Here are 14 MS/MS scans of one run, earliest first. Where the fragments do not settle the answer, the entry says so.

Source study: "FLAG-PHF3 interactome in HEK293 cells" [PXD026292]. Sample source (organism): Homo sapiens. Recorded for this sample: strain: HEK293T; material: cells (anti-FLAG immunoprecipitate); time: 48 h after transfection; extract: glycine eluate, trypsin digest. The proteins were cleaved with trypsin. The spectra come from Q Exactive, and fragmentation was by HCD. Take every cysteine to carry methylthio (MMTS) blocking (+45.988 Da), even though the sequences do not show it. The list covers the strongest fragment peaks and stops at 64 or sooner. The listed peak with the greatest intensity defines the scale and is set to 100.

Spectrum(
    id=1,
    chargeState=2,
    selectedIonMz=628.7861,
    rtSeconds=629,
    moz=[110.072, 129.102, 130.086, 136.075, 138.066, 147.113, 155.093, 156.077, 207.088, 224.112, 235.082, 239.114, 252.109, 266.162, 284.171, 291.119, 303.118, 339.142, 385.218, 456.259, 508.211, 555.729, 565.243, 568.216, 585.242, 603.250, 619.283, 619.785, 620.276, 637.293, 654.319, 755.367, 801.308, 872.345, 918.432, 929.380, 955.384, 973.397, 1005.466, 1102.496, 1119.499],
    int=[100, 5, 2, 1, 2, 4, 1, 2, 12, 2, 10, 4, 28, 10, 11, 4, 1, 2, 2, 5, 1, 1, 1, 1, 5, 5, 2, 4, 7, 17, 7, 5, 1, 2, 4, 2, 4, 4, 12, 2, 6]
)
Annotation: none made
Proposed peptide: no confident match

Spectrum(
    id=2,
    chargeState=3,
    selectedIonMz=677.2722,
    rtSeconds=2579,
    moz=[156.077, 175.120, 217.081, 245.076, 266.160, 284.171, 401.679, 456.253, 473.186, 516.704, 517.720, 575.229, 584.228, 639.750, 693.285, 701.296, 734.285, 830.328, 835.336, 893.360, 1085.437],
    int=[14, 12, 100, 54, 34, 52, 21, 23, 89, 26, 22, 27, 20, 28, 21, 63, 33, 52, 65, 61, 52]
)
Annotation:
* 217.08 = a2
* 245.08 = b2
* 266.16 = y2-H2O
* 284.17 = y2
* 456.25 = y4
* 473.19 = b7 2+
* 516.70 = b8 2+
* 639.75 = b10-H2O 2+
* 693.29 = b5
* 734.29 = y6
* 830.33 = b6
* 835.34 = y7
* 893.36 = y14 2+
* 1085.44 = y9
Proposed peptide: DEYERHN[Deamidated]SYTCEATHK
Conf.: 95%
Molecular formula: C83H120N24O32S2 | Cleavages seen: 9 of 15 | Residues whose order the peaks leave open: D1-E2, Y3-R5, C11-E12, A13-T14, H15-K16

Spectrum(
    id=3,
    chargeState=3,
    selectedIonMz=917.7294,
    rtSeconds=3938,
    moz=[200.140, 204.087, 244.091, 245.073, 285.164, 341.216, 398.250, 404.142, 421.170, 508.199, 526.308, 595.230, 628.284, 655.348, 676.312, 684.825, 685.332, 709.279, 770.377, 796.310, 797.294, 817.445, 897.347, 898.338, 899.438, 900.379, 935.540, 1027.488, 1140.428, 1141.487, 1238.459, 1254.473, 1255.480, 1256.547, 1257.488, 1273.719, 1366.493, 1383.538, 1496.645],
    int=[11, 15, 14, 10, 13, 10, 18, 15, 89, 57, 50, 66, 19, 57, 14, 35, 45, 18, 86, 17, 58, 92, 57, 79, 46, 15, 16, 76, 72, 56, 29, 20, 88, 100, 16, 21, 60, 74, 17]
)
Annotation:
* 244.09 = int DQ
* 285.16 = b2
* 398.25 = b3
* 404.14 = y3-NH3
* 421.17 = y3
* 508.20 = y4
* 526.31 = b4
* 595.23 = y5
* 628.28 = b10 2+
* 655.35 = b5
* 676.31 = b11-NH3 2+
* 684.83 = b11 2+
* 685.33 = b11 2+ M+1
* 709.28 = y6
* 770.38 = b6
* 796.31 = y7
* 897.35 = y8
* 1027.49 = b8
* 1140.43 = y10
* 1238.46 = y11-NH3
* 1255.48 = y11
* 1366.49 = y12-NH3
* 1383.54 = y12
Proposed peptide: RQLQEDQENNLQDN[Deamidated]QTSNSSPCR
Conf.: 45%
Not ruled out: RQLQEDQENNLQDNQTSN[Deamidated]SSPCR (25%); RQLQEDQENNLQDNQ[Deamidated]TSNSSPCR (15%)
Protein: PHD finger protein 3 (PHF3, Q92576)

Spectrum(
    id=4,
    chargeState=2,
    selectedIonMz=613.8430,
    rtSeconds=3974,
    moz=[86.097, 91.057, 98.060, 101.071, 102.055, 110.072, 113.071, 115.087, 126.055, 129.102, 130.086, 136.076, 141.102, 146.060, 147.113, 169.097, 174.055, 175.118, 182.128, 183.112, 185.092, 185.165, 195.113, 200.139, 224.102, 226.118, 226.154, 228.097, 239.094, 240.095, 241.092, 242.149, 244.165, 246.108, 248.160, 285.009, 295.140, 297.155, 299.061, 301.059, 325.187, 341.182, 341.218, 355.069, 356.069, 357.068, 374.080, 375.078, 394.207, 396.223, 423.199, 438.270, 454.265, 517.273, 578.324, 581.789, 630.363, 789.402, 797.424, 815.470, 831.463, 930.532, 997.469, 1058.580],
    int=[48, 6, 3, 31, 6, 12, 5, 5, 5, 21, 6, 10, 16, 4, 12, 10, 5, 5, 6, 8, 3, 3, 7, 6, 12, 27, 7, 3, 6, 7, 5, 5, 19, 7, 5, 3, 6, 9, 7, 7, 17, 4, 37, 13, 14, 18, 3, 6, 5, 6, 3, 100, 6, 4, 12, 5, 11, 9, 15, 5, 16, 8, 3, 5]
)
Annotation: none made
Proposed peptide: no confident match

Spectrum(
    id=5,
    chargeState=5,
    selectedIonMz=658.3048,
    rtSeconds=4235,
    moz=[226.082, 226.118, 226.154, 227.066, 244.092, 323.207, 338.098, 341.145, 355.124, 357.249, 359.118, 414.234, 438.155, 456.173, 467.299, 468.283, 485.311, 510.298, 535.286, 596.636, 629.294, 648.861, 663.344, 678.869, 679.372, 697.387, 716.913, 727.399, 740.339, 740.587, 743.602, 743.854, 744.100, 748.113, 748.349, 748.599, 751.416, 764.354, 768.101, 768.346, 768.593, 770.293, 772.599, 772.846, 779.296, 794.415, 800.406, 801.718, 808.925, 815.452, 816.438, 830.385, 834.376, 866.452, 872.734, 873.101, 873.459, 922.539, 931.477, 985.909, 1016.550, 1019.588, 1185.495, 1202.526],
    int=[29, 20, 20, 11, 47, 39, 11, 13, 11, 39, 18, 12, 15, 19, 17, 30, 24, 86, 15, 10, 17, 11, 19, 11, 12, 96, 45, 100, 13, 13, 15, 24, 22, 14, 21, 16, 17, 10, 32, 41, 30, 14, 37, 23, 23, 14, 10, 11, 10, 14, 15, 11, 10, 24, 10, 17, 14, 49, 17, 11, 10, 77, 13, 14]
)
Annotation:
* 323.21 = int KPP
* 341.15 = int PDQ
* 357.25 = y3
* 414.23 = int PTSK
* 467.30 = y4-H2O
* 468.28 = y4-NH3
* 485.31 = y4
* 510.30 = y9 2+
* 535.29 = int PPKPD
* 629.29 = y16 3+
* 663.34 = int PPKPDQ
* 679.37 = y6-H2O
* 697.39 = y6
* 716.91 = y13 2+
* 751.42 = y14-H3PO4 2+
* 800.41 = y14 2+
* 834.38 = y21 3+
* 922.54 = y8
* 1019.59 = y9
Proposed peptide: SLENETLNKEEDCHS[Phospho]PTSKPPKPDQPLK
Conf.: 65%
Not ruled out: S[Phospho]LENETLNKEEDCHSPTSKPPKPDQPLK (10%); something else (25%)

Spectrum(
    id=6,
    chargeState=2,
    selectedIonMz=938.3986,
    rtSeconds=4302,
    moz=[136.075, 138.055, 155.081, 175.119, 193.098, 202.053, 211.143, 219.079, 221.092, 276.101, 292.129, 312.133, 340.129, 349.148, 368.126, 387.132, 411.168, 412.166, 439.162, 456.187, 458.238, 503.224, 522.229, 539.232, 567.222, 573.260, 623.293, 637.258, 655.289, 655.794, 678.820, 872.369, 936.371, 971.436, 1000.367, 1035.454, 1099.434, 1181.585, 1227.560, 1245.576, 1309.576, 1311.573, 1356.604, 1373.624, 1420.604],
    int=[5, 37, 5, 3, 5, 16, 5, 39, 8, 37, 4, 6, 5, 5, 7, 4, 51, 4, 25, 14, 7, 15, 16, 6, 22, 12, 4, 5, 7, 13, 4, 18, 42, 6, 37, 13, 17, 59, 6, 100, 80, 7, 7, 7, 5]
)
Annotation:
* 136.08 = imm. Y
* 155.08 = b2-CH4SO
* 175.12 = y1
* 219.08 = b2
* 276.10 = b3
* 349.15 = int GYQ
* 368.13 = int M[Oxidation]GY
* 411.17 = a4
* 439.16 = b4
* 503.22 = b5-CH4SO
* 567.22 = b5
* 655.29 = y11 2+
* 1000.37 = y8
* 1099.43 = y9
* 1309.58 = y11
* 1420.60 = y12-NH3
Proposed peptide: AM[Oxidation]GYQPLVTM[Dioxidation]DDAMER
Conf.: 20%
Not ruled out: AM[Oxidation]GYQPLVTMDDAM[Dioxidation]ER (20%); something else (60%)

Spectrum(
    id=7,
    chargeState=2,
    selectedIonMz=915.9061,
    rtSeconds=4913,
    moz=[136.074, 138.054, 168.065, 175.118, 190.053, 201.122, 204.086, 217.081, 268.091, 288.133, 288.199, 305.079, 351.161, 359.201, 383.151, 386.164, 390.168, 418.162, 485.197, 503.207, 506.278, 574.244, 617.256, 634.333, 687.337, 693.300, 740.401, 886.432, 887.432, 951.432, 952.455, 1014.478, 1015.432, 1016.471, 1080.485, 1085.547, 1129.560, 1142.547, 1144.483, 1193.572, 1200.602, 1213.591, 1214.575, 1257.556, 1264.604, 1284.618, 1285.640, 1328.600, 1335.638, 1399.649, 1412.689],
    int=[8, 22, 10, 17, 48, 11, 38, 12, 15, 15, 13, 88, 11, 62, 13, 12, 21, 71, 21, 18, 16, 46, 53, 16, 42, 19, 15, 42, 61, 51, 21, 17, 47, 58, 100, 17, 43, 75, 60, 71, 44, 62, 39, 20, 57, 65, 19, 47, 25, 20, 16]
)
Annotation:
* 175.12 = y1
* 217.08 = b2
* 288.20 = y2
* 485.20 = b6-H2O
* 503.21 = b6
* 506.28 = y4
* 574.24 = b7
* 634.33 = y5
* 687.34 = b8
* 951.43 = y8-CH4SO
* 1015.43 = y8
* 1080.49 = y9-CH4SO
* 1144.48 = y9
* 1257.56 = y10
* 1264.60 = y11-CH4SO
* 1328.60 = y11
* 1335.64 = y12-CH4SO
* 1399.65 = y12
Proposed peptide: DTSGAAALEMM[Dioxidation]SQAM[Oxidation]IR
Conf.: 50%
Not ruled out: DTSGAAALEM[Dioxidation]MSQAM[Oxidation]IR (40%)
Protein: RNA polymerase II-associated factor 1 homolog (PAF1, Q8N7H5)

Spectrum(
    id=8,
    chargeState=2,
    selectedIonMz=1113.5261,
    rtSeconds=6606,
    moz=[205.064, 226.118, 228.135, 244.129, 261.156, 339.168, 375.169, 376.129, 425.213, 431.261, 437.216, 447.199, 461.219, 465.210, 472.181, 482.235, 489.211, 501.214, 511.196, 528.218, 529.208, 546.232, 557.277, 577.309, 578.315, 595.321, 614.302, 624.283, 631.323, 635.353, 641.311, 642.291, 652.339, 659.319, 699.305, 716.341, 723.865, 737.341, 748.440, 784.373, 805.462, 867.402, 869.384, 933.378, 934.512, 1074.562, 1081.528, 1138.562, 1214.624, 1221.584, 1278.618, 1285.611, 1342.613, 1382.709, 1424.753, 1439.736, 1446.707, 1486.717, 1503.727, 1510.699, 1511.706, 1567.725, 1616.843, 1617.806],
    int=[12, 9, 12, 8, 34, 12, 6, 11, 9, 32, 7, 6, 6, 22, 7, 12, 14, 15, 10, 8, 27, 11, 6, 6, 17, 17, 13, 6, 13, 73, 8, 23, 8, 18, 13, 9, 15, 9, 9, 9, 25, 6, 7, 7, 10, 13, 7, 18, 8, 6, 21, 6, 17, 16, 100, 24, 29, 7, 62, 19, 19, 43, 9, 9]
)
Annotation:
* 205.06 = int GM[Oxidation]
* 226.12 = int GPA
* 228.14 = b3
* 244.13 = y2-NH3
* 261.16 = y2
* 375.17 = b4
* 376.13 = int GM[Oxidation]GN
* 431.26 = y4
* 482.24 = b6-CH4SO
* 528.22 = b6-H2O
* 529.21 = b6-NH3
* 546.23 = b6
* 595.32 = b7-CH4SO
* 631.32 = a7
* 635.35 = y6
* 641.31 = b7-H2O
* 642.29 = b7-NH3
* 652.34 = b8-CH4SO
* 659.32 = b7
* 699.31 = b8-NH3
* 716.34 = b8
* 748.44 = y7
* 784.37 = y16 2+
* 805.46 = y8
* 867.40 = b10-NH3
* 934.51 = y9
* 1081.53 = parent-CH4SO 2+
* 1285.61 = y12
* 1342.61 = y13
* 1510.70 = y15
* 1511.71 = y15 M+1
* 1567.73 = y16
Proposed peptide: GIGM[Oxidation]GNIGPAGMGM[Dioxidation]EGIGFGINK
Conf.: 50%
Not ruled out: GIGM[Oxidation]GNIGPAGM[Dioxidation]GMEGIGFGINK (35%)
Protein: Heterogeneous nuclear ribonucleoprotein M (HNRNPM, P52272)

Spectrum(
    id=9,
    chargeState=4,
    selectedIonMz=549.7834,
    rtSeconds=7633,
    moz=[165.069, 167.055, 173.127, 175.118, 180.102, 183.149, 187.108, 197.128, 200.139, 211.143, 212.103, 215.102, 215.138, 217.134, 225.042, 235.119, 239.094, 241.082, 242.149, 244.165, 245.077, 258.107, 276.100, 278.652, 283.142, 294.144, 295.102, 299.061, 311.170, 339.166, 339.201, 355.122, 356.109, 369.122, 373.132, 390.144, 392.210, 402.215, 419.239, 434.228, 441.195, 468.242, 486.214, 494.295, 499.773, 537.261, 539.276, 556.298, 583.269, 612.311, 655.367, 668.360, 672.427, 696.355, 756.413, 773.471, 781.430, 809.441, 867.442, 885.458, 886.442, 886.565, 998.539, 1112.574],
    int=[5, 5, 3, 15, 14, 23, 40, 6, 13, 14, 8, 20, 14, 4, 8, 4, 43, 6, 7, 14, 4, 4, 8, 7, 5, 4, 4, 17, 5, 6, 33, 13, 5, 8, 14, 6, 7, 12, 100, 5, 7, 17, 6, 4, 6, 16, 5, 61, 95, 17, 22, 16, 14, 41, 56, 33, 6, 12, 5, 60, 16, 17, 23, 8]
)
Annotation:
* 175.12 = y1
* 183.15 = a2
* 211.14 = b2
* 235.12 = int HP
* 242.15 = int LQ
* 245.08 = int ED
* 258.11 = int QE
* 276.10 = int M[Oxidation]Q
* 278.65 = y4 2+
* 339.20 = b3
* 355.12 = int QED-H2O
* 373.13 = int QED
* 390.14 = int M[Oxidation]QN
* 402.22 = y3-NH3
* 419.24 = y3
* 434.23 = y7-H2O 2+
* 468.24 = b4
* 499.77 = y8 2+
* 539.28 = y4-NH3
* 556.30 = y4
* 583.27 = b5
* 612.31 = y10-NH3 2+
* 655.37 = y5
* 668.36 = a6
* 696.36 = b6
* 756.41 = y6
* 809.44 = b7
* 867.44 = y7-H2O
* 885.46 = y7
* 998.54 = y8
* 1112.57 = y9
Proposed peptide: PLQEDILM[Oxidation]QNIETVHPFR
Conf.: 99%
Molecular formula: C97H154N26O30S | Cleavages seen: 14 of 17 | Protein: PHD finger protein 3 (PHF3, Q92576) | Residues whose order the peaks leave open: P1-L2, M8-Q9, P16-F17

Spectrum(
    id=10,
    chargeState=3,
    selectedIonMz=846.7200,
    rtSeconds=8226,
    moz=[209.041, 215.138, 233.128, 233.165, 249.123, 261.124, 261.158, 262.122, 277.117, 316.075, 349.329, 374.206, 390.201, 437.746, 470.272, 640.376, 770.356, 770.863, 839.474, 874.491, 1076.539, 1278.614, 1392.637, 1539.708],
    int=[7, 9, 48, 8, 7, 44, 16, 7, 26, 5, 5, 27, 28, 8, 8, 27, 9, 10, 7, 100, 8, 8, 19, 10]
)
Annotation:
* 209.04 = a2
* 233.13 = int PY-CO
* 233.17 = int LF-CO
* 249.12 = int FE-CO
* 261.12 = int PY
* 261.16 = int LF
* 277.12 = int FE
* 316.08 = b3-H2O
* 374.21 = int PYL
* 390.20 = int LFE
* 437.75 = y8 2+
* 470.27 = y4
* 640.38 = y6
* 770.36 = y14 2+
* 770.86 = y14 2+ M+1
* 874.49 = y8
* 1076.54 = y10
* 1278.61 = y12
* 1392.64 = y13
* 1539.71 = y14
Proposed peptide: CSPYLFEIFNSDSDPHGISHVK
Conf.: 90%
Molecular formula: C113H164N28O35S2 | Cleavages seen: 7 of 21 | Protein: Influenza virus NS1A-binding protein (IVNS1ABP, Q9Y6Y0) | Residues whose order the peaks leave open: C1-I8, S11-D12, S13-D14, P15-H16, G17-I18, S19-K22

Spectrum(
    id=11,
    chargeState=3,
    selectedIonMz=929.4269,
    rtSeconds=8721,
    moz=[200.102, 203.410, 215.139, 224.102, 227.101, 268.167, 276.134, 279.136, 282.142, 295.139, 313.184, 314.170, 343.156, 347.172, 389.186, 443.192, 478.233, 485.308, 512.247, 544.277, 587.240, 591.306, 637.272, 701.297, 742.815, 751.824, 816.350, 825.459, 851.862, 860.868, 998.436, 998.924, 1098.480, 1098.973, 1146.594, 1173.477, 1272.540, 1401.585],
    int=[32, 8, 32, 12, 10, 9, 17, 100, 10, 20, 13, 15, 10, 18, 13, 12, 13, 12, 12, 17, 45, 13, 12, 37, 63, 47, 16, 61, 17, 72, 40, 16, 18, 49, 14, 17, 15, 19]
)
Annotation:
* 200.10 = int QA
* 215.14 = y2-CH4SO
* 227.10 = b2
* 276.13 = int FQ
* 279.14 = y2
* 313.18 = int IAQ
* 314.17 = int AEI
* 347.17 = int AFQ
* 389.19 = y3-H2O
* 478.23 = y4
* 587.24 = b10 2+
* 591.31 = y5
* 701.30 = b12 2+
* 742.82 = b13-H2O 2+
* 751.82 = b13 2+
* 816.35 = b14-H2O 2+
* 851.86 = b15-H2O 2+
* 860.87 = b15 2+
* 998.44 = b17 2+
* 1098.48 = b19 2+
* 1173.48 = b10
* 1272.54 = b11
* 1401.59 = b12
Proposed peptide: PEEVHHGEEEVETFAFQAEIAQLM[Oxidation]
Conf.: 90%
Molecular formula: C122H180N30O43S | Cleavages seen: 10 of 23 | Protein: Heat shock protein HSP 90-beta (HSP90AB1, P08238) | Residues whose order the peaks leave open: P1-E2, E3-E10, F14-A15, F16-Q17, A18-E19, A21-Q22, L23-M24

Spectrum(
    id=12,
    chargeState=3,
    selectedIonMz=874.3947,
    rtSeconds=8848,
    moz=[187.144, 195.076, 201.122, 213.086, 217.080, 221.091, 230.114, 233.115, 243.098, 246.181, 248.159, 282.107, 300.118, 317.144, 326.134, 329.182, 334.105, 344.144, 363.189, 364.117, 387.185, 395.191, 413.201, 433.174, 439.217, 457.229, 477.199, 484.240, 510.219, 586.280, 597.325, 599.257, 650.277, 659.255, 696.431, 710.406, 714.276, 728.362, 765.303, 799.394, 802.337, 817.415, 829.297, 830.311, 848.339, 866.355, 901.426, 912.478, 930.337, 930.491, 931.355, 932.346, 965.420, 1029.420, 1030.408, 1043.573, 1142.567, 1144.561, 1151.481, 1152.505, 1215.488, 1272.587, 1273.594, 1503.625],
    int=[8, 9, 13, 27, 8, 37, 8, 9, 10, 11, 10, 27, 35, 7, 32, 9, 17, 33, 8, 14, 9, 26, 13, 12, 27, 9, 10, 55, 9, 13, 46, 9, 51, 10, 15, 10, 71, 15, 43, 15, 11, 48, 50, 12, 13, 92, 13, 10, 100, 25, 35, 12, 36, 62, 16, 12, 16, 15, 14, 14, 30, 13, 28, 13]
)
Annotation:
* 221.09 = b2
* 248.16 = y2
* 282.11 = int PDS-H2O
* 300.12 = int PDS
* 334.11 = int EM[Oxidation]G
* 363.19 = y3
* 364.12 = int SEM[Oxidation]
* 387.19 = int DSLA
* 413.20 = int LPDS
* 433.17 = int M[Oxidation]GEV
* 477.20 = int LSEM[Oxidation]
* 484.24 = int PDSLA
* 597.33 = int PDSLAI
* 714.28 = y6
* 728.36 = b7-H2O
* 799.39 = b8-H2O
* 817.42 = b8
* 829.30 = y7
* 912.48 = b9-H2O
* 930.34 = y8
* 930.49 = b9
* 1029.42 = y9
* 1043.57 = b10
* 1215.49 = y11
Proposed peptide: YGLPDSLAILSEM[Oxidation]GEVTDGMM[Dioxidation]DTK
Conf.: 20%
Not ruled out: YGLPDSLAILSEM[Oxidation]GEVTDGM[Dioxidation]MDTK (20%); something else (60%)

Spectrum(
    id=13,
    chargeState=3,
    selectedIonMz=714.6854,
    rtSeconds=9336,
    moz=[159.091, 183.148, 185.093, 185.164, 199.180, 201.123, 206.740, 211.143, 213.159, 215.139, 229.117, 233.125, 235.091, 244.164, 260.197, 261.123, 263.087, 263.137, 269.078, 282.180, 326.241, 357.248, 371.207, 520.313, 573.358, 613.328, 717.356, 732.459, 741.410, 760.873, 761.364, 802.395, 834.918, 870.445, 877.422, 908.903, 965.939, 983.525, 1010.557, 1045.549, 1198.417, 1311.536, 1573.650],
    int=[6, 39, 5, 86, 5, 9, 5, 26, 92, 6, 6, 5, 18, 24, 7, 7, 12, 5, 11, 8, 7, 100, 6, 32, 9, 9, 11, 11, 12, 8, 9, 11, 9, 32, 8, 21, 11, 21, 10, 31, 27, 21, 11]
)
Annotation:
* 183.15 = int PI-CO
* 185.16 = a2
* 201.12 = int DI-CO
* 211.14 = int PI
* 213.16 = b2
* 229.12 = int DI
* 235.09 = int LC-CO
* 260.20 = y2
* 261.12 = int YP
* 263.09 = int LC
* 263.14 = int VY
* 326.24 = b3
* 357.25 = y3
* 520.31 = y4
* 717.36 = y12 2+
* 732.46 = y6
* 760.87 = y13 2+
* 908.90 = y15 2+
* 1010.56 = y8
Proposed peptide: VLLCFSN[Deamidated]GNHYDIVYPIK
Conf.: 80%
Not ruled out: VLLCFSNGN[Deamidated]HYDIVYPIK (15%)
Protein: OTU domain-containing protein 4 (OTUD4, Q01804)

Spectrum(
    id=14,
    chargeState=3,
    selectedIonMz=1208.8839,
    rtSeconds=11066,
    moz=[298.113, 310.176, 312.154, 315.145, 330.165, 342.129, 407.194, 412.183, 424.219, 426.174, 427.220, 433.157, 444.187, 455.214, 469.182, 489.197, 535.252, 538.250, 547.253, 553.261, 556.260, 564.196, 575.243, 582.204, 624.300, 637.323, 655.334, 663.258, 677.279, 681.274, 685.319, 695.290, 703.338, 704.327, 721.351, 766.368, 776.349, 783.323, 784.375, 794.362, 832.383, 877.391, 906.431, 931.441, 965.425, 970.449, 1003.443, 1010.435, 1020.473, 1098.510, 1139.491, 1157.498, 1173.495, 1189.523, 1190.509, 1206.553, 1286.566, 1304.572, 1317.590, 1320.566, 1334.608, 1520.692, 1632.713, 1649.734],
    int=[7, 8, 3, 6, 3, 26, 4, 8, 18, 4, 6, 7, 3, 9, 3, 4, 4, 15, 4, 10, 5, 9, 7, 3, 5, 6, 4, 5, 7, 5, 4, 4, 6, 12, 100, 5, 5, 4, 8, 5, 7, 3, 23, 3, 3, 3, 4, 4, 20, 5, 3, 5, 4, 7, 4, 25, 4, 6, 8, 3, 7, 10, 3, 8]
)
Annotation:
* 310.18 = y2
* 312.15 = int ITD-H2O
* 315.15 = int WQ
* 330.17 = int ITD
* 407.19 = y3-NH3
* 412.18 = int PAEN
* 424.22 = y3
* 426.17 = int EWQ-H2O
* 444.19 = int EWQ
* 535.25 = y4-H2O
* 553.26 = y4
* 575.24 = int PAENY
* 624.30 = y5
* 681.27 = b6
* 703.34 = y6-H2O
* 704.33 = y6-NH3
* 721.35 = y6
* 766.37 = a7
* 776.35 = b7-H2O
* 794.36 = b7
* 832.38 = y7-NH3
* 877.39 = b8-H2O
* 906.43 = y8
* 1003.44 = y9-NH3
* 1010.44 = b9
* 1020.47 = y9
* 1139.49 = b10-H2O
* 1157.50 = b10
* 1189.52 = y10-NH3
* 1206.55 = y10
* 1286.57 = b11-H2O
* 1304.57 = b11
* 1317.59 = y11-NH3
* 1334.61 = y11
* 1520.69 = y12
* 1632.71 = y13-NH3
* 1649.73 = y13
Proposed peptide: VSLTCMITDFFP[Oxidation]EDITVEWQWNGQPAENYK at M+1
Conf.: 98%
Molecular formula: C163H235N37O51S3 | Cleavages seen: 16 of 29 | Residues whose order the peaks leave open: V1-M6, T8-D9, P12-V17, G23-Q24, Y29-K30